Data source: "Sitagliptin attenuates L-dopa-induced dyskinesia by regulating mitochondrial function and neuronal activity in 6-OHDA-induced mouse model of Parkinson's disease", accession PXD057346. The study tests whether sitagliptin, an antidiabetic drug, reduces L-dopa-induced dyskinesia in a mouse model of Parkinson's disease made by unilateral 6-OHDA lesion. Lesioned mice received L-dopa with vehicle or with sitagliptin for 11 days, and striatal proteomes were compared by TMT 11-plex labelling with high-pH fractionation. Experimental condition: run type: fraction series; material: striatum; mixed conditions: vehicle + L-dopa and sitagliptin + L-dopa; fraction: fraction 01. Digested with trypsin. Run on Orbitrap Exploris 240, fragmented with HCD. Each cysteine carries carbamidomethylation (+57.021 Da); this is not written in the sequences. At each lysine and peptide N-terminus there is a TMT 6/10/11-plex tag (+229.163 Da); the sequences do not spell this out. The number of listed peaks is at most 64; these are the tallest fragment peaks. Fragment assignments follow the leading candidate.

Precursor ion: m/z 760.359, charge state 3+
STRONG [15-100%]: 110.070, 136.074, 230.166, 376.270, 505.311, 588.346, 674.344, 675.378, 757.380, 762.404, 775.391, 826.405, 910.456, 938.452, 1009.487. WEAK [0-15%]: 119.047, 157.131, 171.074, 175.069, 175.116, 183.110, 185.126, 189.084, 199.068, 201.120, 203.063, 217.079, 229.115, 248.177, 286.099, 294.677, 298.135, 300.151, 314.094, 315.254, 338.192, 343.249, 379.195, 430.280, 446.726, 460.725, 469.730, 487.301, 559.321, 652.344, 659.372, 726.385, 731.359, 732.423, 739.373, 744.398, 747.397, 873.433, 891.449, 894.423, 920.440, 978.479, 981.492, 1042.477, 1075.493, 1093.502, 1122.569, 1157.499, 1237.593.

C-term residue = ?
It is lysine (K).

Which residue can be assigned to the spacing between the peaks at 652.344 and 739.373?
The separation is 87.029, consistent with serine (S) at residue mass 87.032.

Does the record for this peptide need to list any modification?
Yes, this peptide carries oxidation on M14.

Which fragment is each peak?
[(136.074, "immonium Y"), (157.131, "internal-AL-CO"), (175.069, "internal-SS"), (185.126, "internal-AL"), (189.084, "internal-SE-CO"), (199.068, "internal-SE-H2O"), (201.120, "internal-LD-CO"), (203.063, "internal-DS"), (217.079, "internal-SE"), (229.115, "internal-LD"), (230.166, "tag ion"), (300.151, "internal-ALD"), (315.254, "a1"), (343.249, "b1"), (376.270, "y1"), (430.280, "b2"), (487.301, "y2-H2O"), (505.311, "y2"), (559.321, "b3"), (588.346, "y3-CH4SO"), (652.344, "y3"), (674.344, "b4"), (675.378, "y4-CH4SO"), (739.373, "y4"), (747.397, "a5"), (757.380, "b5-H2O"), (762.404, "y5-CH4SO"), (775.391, "b5"), (826.405, "y5"), (891.449, "y6-CH4SO"), (910.456, "a6"), (920.440, "b6-H2O"), (938.452, "b6"), (978.479, "y7-CH4SO"), (981.492, "a7"), (1009.487, "b7"), (1042.477, "y7"), (1093.502, "y8-CH4SO"), (1122.569, "b8"), (1157.499, "y8"), (1237.593, "b9")]

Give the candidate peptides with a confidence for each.
ISEDTYALDSESSM(ox)EK - very strong, 99%

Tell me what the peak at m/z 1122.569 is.
m/z 1122.569 represents b8, namely the first 8 residues (ISEDTYAL), charge 1+.